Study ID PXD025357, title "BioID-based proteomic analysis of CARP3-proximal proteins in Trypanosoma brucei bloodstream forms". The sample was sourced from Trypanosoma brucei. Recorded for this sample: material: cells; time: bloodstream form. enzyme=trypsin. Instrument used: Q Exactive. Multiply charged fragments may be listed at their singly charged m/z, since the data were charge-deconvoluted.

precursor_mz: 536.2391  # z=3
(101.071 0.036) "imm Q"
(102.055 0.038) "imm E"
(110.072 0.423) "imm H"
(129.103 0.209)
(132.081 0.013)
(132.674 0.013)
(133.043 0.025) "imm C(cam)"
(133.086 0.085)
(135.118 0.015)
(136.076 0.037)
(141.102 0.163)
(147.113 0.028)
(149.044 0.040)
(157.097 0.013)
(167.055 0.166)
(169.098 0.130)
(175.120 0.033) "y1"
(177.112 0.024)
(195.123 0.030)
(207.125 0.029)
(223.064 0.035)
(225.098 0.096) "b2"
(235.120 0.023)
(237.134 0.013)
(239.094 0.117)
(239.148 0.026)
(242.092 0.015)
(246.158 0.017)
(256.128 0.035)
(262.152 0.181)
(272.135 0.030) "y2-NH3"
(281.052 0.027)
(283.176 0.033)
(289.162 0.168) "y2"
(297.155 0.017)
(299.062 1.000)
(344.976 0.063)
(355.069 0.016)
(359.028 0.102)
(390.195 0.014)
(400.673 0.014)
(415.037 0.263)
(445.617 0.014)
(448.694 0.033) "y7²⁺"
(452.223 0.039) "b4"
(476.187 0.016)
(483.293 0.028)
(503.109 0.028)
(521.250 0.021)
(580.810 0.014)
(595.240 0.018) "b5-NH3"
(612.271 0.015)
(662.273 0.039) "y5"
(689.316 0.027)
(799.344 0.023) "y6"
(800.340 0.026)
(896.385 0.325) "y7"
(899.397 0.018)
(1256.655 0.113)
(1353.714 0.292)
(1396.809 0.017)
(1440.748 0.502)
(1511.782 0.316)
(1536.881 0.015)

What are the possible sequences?
HSVQC(cam)VPHEEDNR
Conf.: high
Could also be: n/a

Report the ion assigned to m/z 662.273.
The ion observed at m/z 662.273 is y5. It represents the last 5 residues (EEDNR), charge 1+.

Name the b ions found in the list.
b2 and b4.